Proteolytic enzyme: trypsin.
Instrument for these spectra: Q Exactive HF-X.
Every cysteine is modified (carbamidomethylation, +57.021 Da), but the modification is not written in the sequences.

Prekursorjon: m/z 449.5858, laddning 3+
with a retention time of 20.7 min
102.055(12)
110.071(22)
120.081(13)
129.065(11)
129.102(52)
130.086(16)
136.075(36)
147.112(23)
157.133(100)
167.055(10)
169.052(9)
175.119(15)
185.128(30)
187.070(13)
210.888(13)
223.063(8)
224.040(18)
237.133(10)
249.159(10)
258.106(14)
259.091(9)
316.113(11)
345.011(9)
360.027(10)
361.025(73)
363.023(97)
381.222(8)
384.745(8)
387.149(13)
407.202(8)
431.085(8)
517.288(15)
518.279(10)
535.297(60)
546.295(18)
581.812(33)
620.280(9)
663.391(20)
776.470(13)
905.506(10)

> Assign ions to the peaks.
147.112 is y1; 381.222 is y3; 535.297 is y5; 663.391 is y6; 776.470 is y7; 546.295 is y10^2+; 581.812 is y11^2+; 185.128 is b2; 129.102 is y1-H2O; 130.086 is y1-NH3; 157.133 is a2; 129.065 is int AG; 187.070 is int GE; 258.106 is int AGE; 259.091 is int EE; 316.113 is int GEE; 387.149 is int AGEE; 102.055 is immonium E; 110.071 is immonium H

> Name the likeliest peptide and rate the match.
ALAGEELKPGPHK
Reliability: 0.99

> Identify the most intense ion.
m/z 157.133 is a2: the first 2 residues (AL), charge 1+, minus CO.

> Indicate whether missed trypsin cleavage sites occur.
No site was missed.

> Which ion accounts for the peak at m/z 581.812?
mz=581.812; ion=y11^2+; description=the last 11 residues (AGEELKPGPHK), charge 2+

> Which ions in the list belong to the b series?
b2.